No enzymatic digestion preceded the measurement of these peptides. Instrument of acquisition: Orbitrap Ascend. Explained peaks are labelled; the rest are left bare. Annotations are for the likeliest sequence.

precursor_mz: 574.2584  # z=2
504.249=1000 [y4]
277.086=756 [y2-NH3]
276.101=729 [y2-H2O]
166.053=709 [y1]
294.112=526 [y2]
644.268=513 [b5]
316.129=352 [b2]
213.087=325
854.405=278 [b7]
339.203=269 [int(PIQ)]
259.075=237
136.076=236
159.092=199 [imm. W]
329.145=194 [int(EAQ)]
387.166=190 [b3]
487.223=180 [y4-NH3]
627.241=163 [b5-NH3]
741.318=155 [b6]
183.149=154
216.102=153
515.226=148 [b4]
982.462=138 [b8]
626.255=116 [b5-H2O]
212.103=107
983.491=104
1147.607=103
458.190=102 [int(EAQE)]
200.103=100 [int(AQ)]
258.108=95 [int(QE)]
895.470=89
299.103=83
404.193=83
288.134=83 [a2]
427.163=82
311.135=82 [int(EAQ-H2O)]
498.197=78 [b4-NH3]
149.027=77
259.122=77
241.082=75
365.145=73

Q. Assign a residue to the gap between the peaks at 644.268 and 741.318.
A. The residue mass of proline (P) is 97.053, which matches the gap of 97.050.

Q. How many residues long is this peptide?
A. It has 9 residues.

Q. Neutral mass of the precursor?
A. 1146.502 Da = 2 × (m/z − 1.00728).

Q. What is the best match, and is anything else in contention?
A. {"WEAQEPIQM[Oxidation]": "confident, 99%"}

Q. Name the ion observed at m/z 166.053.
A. You are looking at y1 at m/z 166.053, which corresponds to the last residue (M), charge 1+.

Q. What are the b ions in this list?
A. b2, b3, b4, b5, b6, b7 and b8.

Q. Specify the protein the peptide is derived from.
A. HLA class II histocompatibility antigen, DP alpha 1 chain (HLA-DPA1, P20036), residues 209 to 217.